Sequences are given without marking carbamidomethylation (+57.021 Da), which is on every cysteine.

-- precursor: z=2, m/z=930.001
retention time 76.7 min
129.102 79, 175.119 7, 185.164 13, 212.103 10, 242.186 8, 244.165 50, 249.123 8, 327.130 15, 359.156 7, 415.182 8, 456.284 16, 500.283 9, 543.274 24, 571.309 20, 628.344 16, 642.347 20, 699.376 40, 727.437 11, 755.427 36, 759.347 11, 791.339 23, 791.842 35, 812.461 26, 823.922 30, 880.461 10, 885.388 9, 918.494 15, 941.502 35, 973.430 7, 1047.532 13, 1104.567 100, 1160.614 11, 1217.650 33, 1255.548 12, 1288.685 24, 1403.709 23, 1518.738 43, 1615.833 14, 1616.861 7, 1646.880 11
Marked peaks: 129.102 y1-H2O | 185.164 a2 | 242.186 LK internal | 244.165 y2 | 359.156 KDD internal | 415.182 DDAI internal | 456.284 b4 | 500.283 y4 | 571.309 b5 | 628.344 y5 | 642.347 b6 | 699.376 y6 | 727.437 a7 | 755.427 b7 | 812.461 y7 | 823.922 y14^2 | 880.461 y15^2 | 918.494 b8 | 941.502 y8 | 1047.532 b9 | 1104.567 y9 | 1160.614 b10 | 1217.650 y10 | 1288.685 y11 | 1403.709 y12 | 1518.738 y13 | 1615.833 b14
Best match: VLKDDAIYEIAQQQPK (confidence 99%)
Modifications: none | Calculated mass: 1857.9836 Da | Intensity explained: 80% | Bonds covered: 13 of 15 | Order taken from the database: P15-K16

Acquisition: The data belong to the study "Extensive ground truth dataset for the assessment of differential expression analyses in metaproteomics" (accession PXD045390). Digestion enzyme: trypsin. Mass spectrometer Orbitrap Exploris 480, fragmentation HCD.